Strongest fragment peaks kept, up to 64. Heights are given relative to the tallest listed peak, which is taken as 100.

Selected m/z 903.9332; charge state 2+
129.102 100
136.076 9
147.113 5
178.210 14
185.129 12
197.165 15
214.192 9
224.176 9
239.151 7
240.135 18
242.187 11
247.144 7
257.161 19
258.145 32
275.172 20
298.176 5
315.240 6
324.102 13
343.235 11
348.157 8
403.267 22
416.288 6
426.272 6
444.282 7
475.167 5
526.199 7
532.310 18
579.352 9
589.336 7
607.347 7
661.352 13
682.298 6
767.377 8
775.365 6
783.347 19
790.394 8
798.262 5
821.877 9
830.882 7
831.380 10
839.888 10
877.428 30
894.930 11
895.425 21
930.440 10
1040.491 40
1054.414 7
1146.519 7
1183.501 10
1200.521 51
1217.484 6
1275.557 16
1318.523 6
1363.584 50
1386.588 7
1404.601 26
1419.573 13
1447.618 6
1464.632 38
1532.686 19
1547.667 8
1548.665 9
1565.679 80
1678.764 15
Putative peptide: KITTYC(+57.02)YSEEEKQK
Chance of being right: 99%
Elemental formula: C78H123N19O28S
Calculated monoisotopic mass: 1805.8506 Da
Precursor mass error: +0.7 ppm
Intensity explained: 87%
Measured neutral mass: 1805.852 Da
Fragment assignments: y1 (147.11) | y2 (275.17) | y3 (403.27) | y4 (532.31) | y5 (661.35) | y6 (790.39) | y7 (877.43) | y8 (1040.49) | y9 (1200.52) | y10 (1363.58) | y10++ (682.30) | y11 (1464.63) | y12 (1565.68) | y12++ (783.35) | y13 (1678.76) | y13++ (839.89) | b2 (242.19) | b3 (343.24) | b4 (444.28) | b5 (607.35) | b6 (767.38) | b7 (930.44) | b9 (1146.52) | b10 (1275.56) | b11 (1404.60) | b12 (1532.69) | b13++ (830.88) | y1-H2O (129.10) | y2-H2O (257.16) | y2-NH3 (258.15) | y9-NH3 (1183.50) | y11-NH3 (1447.62) | y12-H2O (1547.67) | y12-NH3 (1548.67) | y13-NH3++ (831.38) | b2-H2O (224.18) | b4-H2O (426.27) | b5-H2O (589.34) | b11-H2O (1386.59) | b13-H2O++ (821.88) | a2 (214.19) | a3 (315.24) | a4 (416.29) | a5 (579.35) | p-H2O++ (894.93) | p-NH3++ (895.43) | int(YC(+57.02)) (324.10) | int(SEEE) (475.17) | int(TTYC(+57.02)) (526.20) | Imm-Y (136.08)

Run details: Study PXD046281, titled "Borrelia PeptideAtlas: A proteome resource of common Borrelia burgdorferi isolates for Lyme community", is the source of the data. The sample was obtained from Borreliella burgdorferi. Recorded for this sample: run type: fraction series; strain: B31-5A4; extract: total proteome, high pH reversed-phase fractionation; fraction: fraction 10.